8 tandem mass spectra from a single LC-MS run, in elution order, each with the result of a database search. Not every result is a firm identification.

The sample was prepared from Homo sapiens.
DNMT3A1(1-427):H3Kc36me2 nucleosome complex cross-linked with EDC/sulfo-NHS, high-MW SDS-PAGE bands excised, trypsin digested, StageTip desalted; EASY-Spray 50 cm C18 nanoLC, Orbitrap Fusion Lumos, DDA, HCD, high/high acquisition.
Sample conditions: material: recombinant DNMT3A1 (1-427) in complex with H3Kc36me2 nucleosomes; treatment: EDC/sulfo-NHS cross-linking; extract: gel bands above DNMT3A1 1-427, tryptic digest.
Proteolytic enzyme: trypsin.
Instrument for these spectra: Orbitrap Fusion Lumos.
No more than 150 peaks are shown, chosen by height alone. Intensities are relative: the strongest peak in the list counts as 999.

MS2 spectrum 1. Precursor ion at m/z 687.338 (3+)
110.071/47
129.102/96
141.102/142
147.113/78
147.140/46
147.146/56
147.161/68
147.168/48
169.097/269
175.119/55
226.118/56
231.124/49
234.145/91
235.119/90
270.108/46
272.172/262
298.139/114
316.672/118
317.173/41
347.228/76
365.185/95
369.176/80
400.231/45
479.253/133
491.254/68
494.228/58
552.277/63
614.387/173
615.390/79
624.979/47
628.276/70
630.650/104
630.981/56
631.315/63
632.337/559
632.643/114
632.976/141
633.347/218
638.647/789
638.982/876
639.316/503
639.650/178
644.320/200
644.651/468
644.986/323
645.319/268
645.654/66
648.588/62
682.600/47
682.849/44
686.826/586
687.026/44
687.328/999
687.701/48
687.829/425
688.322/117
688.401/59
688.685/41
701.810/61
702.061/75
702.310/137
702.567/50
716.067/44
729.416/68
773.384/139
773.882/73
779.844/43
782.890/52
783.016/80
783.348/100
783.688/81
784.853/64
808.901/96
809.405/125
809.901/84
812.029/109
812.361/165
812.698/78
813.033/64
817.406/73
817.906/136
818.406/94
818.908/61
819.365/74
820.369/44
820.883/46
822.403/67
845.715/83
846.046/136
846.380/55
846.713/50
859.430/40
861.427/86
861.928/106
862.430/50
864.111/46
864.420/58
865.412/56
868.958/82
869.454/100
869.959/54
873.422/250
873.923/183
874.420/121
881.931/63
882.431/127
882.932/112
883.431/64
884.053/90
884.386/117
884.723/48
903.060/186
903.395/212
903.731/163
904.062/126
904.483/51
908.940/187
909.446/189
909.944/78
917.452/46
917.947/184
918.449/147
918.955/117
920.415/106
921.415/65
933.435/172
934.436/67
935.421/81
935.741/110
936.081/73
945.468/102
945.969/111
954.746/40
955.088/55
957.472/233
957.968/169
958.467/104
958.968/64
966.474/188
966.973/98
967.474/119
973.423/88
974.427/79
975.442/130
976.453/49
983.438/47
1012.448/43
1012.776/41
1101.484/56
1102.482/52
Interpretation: GAPAEAGK(ac)EQKETNIESMK
Match probability: 45%
Also possible: GAPAEAGKEQK(ac)ETNIESMK [40%]
The fragments leave the site open.
Taxon: Homo sapiens | Observed mass: 2058.992 Da
Peak annotations under the best match:
129.102 y1-H2O+
147.113 y1+
226.118 b3+
298.139 int(PAE)
365.185 y3+
369.176 int(APAE)
494.228 y4+
644.651 y17+++
644.986 y17+++ 13C
645.319 y17+++ 13C2
645.654 y17+++ 13C3
773.384 y13-H2O++
773.882 y13-H2O++ 13C
808.901 y14-H2O++
809.405 y14-H2O++ 13C
809.901 y14-H2O++ 13C2
817.906 y14++
818.406 y14++ 13C
818.908 y14++ 13C2
822.403 y7+
873.422 y15-H2O++
873.923 y15-H2O++ 13C
874.420 y15-H2O++ 13C2
882.431 y15++
882.932 y15++ 13C
883.431 y15++ 13C2
908.940 y16-H2O++
909.446 y16-H2O++ 13C
909.944 y16-H2O++ 13C2
917.947 y16++
918.449 y16++ 13C
918.955 y16++ 13C2
933.435 y8-H2O+
934.436 y8-H2O+ 13C
957.472 y17-H2O++
957.968 y17-H2O++ 13C
958.467 y17-H2O++ 13C2
958.968 y17-H2O++ 13C3
966.474 y17++
966.973 y17++ 13C
967.474 y17++ 13C2

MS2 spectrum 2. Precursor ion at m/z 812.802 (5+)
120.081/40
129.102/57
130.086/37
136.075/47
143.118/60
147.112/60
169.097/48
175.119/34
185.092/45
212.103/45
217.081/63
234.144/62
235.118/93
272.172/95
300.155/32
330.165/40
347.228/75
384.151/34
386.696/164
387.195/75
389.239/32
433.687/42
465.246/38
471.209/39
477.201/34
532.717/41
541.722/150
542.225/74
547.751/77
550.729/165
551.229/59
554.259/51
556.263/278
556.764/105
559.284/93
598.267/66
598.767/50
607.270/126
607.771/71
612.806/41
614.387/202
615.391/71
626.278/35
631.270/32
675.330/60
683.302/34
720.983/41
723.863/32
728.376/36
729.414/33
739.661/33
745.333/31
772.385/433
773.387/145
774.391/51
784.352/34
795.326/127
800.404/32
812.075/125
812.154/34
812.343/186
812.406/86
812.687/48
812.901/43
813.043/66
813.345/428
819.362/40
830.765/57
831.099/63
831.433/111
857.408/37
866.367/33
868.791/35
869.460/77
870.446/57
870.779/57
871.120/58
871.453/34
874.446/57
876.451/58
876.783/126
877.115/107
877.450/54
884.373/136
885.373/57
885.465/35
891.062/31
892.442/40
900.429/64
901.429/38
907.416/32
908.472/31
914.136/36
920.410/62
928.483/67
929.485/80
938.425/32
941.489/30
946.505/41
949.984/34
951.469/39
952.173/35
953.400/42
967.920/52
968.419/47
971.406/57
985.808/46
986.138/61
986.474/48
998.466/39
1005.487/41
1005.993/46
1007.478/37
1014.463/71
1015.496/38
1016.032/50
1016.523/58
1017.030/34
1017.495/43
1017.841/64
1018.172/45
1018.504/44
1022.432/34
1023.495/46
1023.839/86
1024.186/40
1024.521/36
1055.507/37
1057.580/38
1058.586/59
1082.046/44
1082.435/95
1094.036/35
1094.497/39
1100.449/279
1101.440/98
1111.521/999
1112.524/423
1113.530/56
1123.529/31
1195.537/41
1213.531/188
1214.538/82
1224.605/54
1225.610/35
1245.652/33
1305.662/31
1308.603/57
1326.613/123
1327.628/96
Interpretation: HPPVESGDTPK(ac)DPAVISKSPSM(ox)AQDSGASELLPNGDLEK with an M+1 precursor
Match probability: 45%
Also possible: HPPVESGDTPKDPAVISK(ac)SPSM(ox)AQDSGASELLPNGDLEK with an M+1 precursor [10%]
The fragments leave the site open.
Observed mass: 4058.974 Da (M+1 peak)
Peak annotations under the best match:
129.102 y1-H2O+
130.086 y1-NH3+
143.118 imm K(ac)
147.112 y1+
235.118 b2+
386.696 y7++
387.195 y7++ 13C
389.239 y3+
675.330 y6+
772.385 y7+
773.387 y7+ 13C
774.391 y7+ 13C2
819.362 b8+
885.465 y8+
920.410 b9+
1015.496 precursor++++

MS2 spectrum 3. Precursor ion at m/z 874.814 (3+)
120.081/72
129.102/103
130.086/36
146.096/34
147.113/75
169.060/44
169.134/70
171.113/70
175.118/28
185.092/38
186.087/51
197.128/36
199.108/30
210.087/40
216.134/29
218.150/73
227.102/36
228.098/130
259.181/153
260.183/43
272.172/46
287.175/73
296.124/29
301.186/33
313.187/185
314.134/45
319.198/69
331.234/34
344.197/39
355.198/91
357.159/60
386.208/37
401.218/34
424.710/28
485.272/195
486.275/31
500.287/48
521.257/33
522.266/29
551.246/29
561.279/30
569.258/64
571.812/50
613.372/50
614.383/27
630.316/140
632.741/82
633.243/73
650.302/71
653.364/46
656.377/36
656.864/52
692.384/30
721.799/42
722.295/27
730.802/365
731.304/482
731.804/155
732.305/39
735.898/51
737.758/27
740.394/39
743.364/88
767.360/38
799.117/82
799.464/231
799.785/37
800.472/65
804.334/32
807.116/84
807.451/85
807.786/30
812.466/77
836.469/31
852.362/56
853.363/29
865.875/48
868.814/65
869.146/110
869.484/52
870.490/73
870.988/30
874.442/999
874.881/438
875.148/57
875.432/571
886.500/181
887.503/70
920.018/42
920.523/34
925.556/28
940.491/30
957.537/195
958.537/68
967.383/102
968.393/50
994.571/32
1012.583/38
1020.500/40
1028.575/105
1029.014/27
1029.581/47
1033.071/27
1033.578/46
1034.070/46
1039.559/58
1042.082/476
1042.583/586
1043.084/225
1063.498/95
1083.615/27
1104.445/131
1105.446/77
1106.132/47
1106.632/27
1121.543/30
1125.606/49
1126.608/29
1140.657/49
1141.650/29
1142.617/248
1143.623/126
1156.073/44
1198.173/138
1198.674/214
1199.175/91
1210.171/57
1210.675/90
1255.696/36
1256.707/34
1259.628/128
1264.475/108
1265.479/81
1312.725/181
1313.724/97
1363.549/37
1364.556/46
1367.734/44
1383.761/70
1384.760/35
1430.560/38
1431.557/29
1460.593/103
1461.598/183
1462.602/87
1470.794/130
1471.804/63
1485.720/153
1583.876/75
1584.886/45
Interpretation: (ac)-GQPSKPFVGVLSAGINAASPNKELAK
Match probability: 65%
Also possible: GQPSK(ac)PFVGVLSAGINAASPNKELAK [20%]
The fragments leave the site open.
Taxon: Escherichia coli | Observed mass: 2621.420 Da
Peak annotations under the best match:
120.081 imm F
129.102 y1-H2O+
130.086 y1-NH3+
147.113 y1+
210.087 b2-H2O+
218.150 y2+
228.098 b2+
313.187 int(PSK)
331.234 y3+
344.197 int(PFV)
401.218 int(PFVG)
485.272 int(NKEL)
486.275 int(NKEL) 13C
500.287 int(PFVGV)
571.812 y11++
613.372 int(PFVGVL)
653.364 int(PNKELA)
656.377 int(PSKPFV)
656.864 y13++
692.384 y14++
735.898 y15++
799.117 y24+++
799.464 y7+
800.472 y7+ 13C
868.814 precursor-H2O+++
869.146 precursor-H2O+++ 13C
869.484 precursor-H2O+++ 13C2
870.490 y18++
870.988 y18++ 13C
886.500 y8+
887.503 y8+ 13C
920.018 y19++
920.523 y19++ 13C
940.491 b9+
957.537 y9+
958.537 y9+ 13C
1028.575 y10+
1029.581 y10+ 13C
1033.071 y21-H2O++
1033.578 y21-NH3++
1034.070 y21-NH3++ 13C
1039.559 b10+
1042.082 y21++
1042.583 y21++ 13C
1043.084 y21++ 13C2
1106.132 y22++
1106.632 y22++ 13C
1142.617 y11+
1143.623 y11+ 13C
1198.173 y24++
1198.674 y24++ 13C
1199.175 y24++ 13C2
1255.696 y12+
1256.707 y12+ 13C
1312.725 y13+
1313.724 y13+ 13C
1367.734 b14+
1383.761 y14+
1384.760 y14+ 13C
1470.794 y15+
1471.804 y15+ 13C
1583.876 y16+
1584.886 y16+ 13C

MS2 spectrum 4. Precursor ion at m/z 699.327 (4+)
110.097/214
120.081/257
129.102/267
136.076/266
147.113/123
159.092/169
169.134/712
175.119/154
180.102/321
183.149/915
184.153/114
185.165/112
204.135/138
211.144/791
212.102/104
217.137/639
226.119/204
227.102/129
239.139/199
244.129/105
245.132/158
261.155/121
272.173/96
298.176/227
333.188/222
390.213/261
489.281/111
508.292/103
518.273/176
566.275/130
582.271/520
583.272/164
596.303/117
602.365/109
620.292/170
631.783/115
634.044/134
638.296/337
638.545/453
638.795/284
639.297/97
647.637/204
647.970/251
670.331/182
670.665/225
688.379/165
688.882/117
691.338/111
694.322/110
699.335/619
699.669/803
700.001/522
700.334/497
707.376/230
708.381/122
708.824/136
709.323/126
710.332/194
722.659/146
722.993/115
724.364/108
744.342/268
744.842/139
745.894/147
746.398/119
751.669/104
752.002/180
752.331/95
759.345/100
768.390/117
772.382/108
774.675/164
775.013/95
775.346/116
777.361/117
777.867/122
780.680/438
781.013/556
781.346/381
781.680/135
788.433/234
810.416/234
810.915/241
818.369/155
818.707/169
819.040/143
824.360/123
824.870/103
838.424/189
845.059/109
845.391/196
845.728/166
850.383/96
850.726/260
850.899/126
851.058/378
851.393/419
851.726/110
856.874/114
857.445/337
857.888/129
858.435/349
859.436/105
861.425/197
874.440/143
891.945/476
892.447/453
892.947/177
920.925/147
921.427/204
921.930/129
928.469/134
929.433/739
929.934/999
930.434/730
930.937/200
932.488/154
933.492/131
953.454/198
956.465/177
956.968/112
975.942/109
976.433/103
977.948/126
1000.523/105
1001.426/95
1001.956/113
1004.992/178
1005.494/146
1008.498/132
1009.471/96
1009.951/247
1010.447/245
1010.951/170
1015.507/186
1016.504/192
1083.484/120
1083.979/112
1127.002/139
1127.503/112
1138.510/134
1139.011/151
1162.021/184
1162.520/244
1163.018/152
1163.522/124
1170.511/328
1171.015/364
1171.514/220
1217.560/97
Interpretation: LMPLSSFC(cam)SAFHQATYN(deam)KQPM(ox)YR
Match probability: 95%
Also possible: none in contention
PTMs: carbamidomethylation on C8, deamidation on N17 and oxidation on M21 | Formula: C124H184N32O36S3 | Taxon: Homo sapiens | Observed mass: 2793.279 Da
Peak annotations:
120.081 imm F
136.076 imm Y
175.119 y1+
217.137 a2+
245.132 b2+
298.176 int(PLS)
518.273 y4-CH4SO+
582.271 y4+
583.272 y4+ 13C
620.292 y15+++
638.296 y21++++
638.545 y21++++ 13C
638.795 y21++++ 13C2
710.332 y5+
722.659 y17+++
722.993 y17+++ 13C
751.669 y18+++
752.002 y18+++ 13C
752.331 y18+++ 13C2
777.361 y12++
777.867 y12++ 13C
780.680 y19+++
781.013 y19+++ 13C
781.346 y19+++ 13C2
781.680 y19+++ 13C3
818.369 y20+++
818.707 y20+++ 13C
819.040 y20+++ 13C2
838.424 y6+
850.726 y21+++
850.899 y13++
851.058 y21+++ 13C
851.393 y21+++ 13C2
851.726 y21+++ 13C3
920.925 y15-H2O++
921.427 b16++
921.930 b16++ 13C
929.934 y15++
930.434 y15++ 13C
930.937 y15++ 13C2
953.454 y7+
977.948 y16-CH4SO++
1001.426 y16-NH3++
1009.951 y16++
1010.447 y16++ 13C
1010.951 y16++ 13C2
1083.484 y17++
1083.979 y17++ 13C
1127.002 y18++
1127.503 y18++ 13C
1138.510 y19-CH4SO++
1139.011 y19-CH4SO++ 13C
1170.511 y19++
1171.015 y19++ 13C
1171.514 y19++ 13C2
1217.560 y9+

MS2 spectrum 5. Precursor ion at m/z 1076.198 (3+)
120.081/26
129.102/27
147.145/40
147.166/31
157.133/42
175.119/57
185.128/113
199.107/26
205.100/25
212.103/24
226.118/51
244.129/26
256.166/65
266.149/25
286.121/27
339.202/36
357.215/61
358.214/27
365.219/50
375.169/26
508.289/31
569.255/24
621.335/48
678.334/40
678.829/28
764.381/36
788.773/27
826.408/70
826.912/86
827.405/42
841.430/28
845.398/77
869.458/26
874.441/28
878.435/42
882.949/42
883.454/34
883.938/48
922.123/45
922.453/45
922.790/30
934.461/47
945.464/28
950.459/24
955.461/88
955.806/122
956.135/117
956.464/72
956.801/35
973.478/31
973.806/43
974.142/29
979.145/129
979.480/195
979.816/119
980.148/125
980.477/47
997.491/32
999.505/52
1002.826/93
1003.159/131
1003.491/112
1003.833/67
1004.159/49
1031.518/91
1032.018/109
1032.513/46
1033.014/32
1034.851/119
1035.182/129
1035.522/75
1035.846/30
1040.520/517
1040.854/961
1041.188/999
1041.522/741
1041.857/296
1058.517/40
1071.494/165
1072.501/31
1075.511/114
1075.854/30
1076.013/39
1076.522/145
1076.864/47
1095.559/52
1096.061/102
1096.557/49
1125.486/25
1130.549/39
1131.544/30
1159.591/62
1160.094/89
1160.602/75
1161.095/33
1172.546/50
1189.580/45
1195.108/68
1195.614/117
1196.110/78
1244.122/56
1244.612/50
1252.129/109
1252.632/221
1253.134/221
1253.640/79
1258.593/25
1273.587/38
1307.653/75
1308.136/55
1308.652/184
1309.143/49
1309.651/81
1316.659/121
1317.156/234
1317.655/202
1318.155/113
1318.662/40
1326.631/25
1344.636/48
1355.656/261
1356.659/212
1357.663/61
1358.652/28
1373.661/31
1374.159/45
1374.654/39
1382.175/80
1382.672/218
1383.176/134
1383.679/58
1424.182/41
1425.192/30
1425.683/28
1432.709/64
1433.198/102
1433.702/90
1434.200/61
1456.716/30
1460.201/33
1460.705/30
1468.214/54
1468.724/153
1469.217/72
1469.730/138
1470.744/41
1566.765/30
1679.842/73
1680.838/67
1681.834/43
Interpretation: IAATMENAQK(ac)GEIM(ox)PNIPQMSAFWYAVR with an M+1 precursor
Match probability: 55%
Also possible: IAATM(ox)ENAQK(ac)GEIMPNIPQMSAFWYAVR with an M+1 precursor [30%]
The fragments leave the site open.
Taxon: Escherichia coli | Observed mass: 3225.572 Da (M+1 peak)
Peak annotations under the best match:
120.081 imm F
157.133 a2+
175.119 y1+
185.128 b2+
226.118 int(AAT-H2O)
244.129 int(AAT)
256.166 b3+
339.202 b4-H2O+
357.215 b4+
358.214 b4+ 13C
375.169 int(AATM)
508.289 y4+
678.334 y11++
678.829 y11++ 13C
841.430 y6+
999.505 y8+
1075.854 precursor+++
1130.549 y9+
1131.544 y9+ 13C
1258.593 y10+
1355.656 y11+
1356.659 y11+ 13C
1357.663 y11+ 13C2
1382.672 b13-NH3+
1383.679 b13-NH3+ 13C
1468.724 y12+
1469.730 y12+ 13C
1470.744 y12+ 13C2
1679.842 y14+
1680.838 y14+ 13C
1681.834 y14+ 13C2

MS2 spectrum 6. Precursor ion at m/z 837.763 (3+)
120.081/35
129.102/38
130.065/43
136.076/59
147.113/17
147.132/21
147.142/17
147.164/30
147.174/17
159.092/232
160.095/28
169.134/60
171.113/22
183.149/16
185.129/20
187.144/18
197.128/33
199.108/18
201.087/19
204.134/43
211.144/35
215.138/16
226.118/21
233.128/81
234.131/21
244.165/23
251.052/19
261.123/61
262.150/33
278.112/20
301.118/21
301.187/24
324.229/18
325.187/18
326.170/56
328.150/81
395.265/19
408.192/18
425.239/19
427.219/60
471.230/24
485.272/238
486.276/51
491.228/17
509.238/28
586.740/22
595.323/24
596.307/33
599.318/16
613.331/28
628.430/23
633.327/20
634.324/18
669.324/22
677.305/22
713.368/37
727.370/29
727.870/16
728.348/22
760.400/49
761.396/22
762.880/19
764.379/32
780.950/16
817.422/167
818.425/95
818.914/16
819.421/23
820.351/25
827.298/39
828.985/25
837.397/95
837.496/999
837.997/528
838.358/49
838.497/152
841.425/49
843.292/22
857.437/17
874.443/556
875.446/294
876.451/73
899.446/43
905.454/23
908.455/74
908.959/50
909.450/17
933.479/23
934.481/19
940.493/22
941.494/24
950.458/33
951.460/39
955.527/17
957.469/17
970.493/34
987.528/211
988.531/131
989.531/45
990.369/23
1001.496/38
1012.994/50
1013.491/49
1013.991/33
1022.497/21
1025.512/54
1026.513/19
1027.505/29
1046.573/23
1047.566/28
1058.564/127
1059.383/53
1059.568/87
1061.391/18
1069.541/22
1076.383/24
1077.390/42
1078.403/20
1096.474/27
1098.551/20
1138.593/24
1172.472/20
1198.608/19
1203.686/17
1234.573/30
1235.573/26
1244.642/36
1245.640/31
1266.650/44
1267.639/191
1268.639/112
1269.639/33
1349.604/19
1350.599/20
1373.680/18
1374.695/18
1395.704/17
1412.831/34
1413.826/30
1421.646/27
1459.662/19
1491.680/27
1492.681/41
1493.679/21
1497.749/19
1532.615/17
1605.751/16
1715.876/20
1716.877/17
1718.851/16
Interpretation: (fo)-AVEVQNKPMIEWALGGFQPSGPK
Match probability: 80%
Also possible: none in contention
Observed mass: 2510.267 Da
Peak annotations:
120.081 imm F
129.102 y1-H2O+
147.113 y1+
159.092 imm W
160.095 imm W 13C
171.113 a2+
185.129 int(AL)
199.108 b2+
226.118 int(QP)
244.165 y2+
301.187 y3+
328.150 b3+
427.219 b4+
471.230 int(PMIE)
485.272 y5+
486.276 y5+ 13C
595.323 y6-H2O+
596.307 y6-NH3+
613.331 y6+
669.324 b6+
728.348 int(PMIEWA)
760.400 y7+
762.880 b13++
817.422 y8+
818.425 y8+ 13C
819.421 y8+ 13C2
874.443 y9+
875.446 y9+ 13C
876.451 y9+ 13C2
970.493 y10-NH3+
987.528 y10+
988.531 y10+ 13C
989.531 y10+ 13C2
1025.512 b9+
1026.513 b9+ 13C
1058.564 y11+
1059.568 y11+ 13C
1138.593 b10+
1244.642 y12+
1245.640 y12+ 13C
1267.639 b11+
1268.639 b11+ 13C
1269.639 b11+ 13C2
1373.680 y13+
1374.695 y13+ 13C

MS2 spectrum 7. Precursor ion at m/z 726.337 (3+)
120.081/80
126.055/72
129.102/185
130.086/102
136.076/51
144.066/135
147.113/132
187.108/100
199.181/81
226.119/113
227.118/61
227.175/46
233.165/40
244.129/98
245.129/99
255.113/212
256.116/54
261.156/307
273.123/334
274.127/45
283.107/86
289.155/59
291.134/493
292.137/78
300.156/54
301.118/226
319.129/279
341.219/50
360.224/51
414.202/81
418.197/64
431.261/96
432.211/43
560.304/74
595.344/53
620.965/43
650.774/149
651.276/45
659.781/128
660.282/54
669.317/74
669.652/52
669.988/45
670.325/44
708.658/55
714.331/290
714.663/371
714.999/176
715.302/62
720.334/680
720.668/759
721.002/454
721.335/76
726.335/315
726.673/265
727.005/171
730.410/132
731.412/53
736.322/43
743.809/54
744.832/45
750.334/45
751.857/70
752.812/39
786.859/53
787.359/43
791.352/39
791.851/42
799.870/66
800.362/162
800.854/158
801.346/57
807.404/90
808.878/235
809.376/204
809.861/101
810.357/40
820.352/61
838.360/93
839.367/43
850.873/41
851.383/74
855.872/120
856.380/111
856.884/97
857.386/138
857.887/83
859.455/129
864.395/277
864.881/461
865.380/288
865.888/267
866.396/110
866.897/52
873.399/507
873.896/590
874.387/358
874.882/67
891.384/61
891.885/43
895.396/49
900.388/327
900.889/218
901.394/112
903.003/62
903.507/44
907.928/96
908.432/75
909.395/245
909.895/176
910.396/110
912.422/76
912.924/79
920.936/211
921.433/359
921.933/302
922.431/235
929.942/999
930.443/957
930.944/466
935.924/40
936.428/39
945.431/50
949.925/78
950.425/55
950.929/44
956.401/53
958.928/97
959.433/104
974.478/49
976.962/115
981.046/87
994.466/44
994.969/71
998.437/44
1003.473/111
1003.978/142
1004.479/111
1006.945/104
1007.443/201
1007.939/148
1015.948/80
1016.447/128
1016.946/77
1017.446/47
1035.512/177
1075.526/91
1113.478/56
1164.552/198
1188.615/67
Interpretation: unknown
Observed mass: 2175.989 Da

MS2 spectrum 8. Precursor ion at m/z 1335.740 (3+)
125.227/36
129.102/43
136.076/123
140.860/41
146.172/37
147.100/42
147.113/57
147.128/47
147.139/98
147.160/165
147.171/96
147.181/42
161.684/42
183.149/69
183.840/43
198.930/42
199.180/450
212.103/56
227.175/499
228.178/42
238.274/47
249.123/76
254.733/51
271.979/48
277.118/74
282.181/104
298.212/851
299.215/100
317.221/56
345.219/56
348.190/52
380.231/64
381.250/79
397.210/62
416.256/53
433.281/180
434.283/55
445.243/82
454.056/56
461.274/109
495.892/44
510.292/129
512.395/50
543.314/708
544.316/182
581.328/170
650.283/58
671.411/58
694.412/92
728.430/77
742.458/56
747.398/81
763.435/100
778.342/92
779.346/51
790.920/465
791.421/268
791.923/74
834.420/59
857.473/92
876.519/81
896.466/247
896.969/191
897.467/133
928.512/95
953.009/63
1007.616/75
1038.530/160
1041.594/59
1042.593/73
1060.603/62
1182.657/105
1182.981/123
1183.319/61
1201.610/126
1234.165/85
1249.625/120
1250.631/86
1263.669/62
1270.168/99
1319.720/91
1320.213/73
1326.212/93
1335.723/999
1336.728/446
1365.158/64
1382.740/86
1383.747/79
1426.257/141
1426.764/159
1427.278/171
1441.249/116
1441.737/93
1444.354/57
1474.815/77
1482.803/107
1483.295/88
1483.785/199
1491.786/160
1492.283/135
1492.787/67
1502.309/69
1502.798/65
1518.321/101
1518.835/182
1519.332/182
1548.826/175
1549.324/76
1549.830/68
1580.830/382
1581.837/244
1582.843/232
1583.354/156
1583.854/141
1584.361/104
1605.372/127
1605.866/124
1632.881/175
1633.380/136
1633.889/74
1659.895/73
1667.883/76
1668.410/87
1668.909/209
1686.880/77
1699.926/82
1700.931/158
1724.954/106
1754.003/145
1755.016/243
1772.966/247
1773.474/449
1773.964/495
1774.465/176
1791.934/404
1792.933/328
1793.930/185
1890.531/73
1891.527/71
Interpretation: LIAYPIAVEALSLIYNKDLLPNPPK(cam)TWEEIPALDK
Match probability: 70%
Also possible: none in contention
Observed mass: 4004.198 Da
Peak annotations:
129.102 y1-H2O+
136.076 imm Y
147.113 y1+
199.180 a2+
212.103 int(PN)
227.175 b2+
228.178 b2+ 13C
282.181 int(PIA)
298.212 b3+
299.215 b3+ 13C
348.190 int(IAY)
380.231 int(PPK(cam))
381.250 int(PIAV)
397.210 int(PALD)
433.281 a4+
434.283 a4+ 13C
445.243 int(IAYP)
461.274 b4+
510.292 int(PIAVE)
543.314 y5+
544.316 y5+ 13C
581.328 int(PIAVEA)
671.411 b6+
742.458 b7+
790.920 y13++
791.421 y13++ 13C
791.923 y13++ 13C2
896.466 y15++
896.969 y15++ 13C
897.467 y15++ 13C2
953.009 y16++
1041.594 b10+
1042.593 b19-NH3++
1201.610 y10+
1326.212 y22++
1382.740 y23++
1426.257 y24++
1426.764 y24++ 13C
1482.803 y25++
1483.295 y25++ 13C
1483.785 y12+
1518.321 y26++
1518.835 y26++ 13C
1519.332 y26++ 13C2
1580.830 y13+
1581.837 y13+ 13C
1582.843 y13+ 13C2
1583.854 y13+ 13C3
1667.883 y29++
1772.966 y31++
1773.474 y31++ 13C
1773.964 y31++ 13C2
1774.465 y31++ 13C3
1791.934 y15+
1792.933 y15+ 13C
1793.930 y15+ 13C2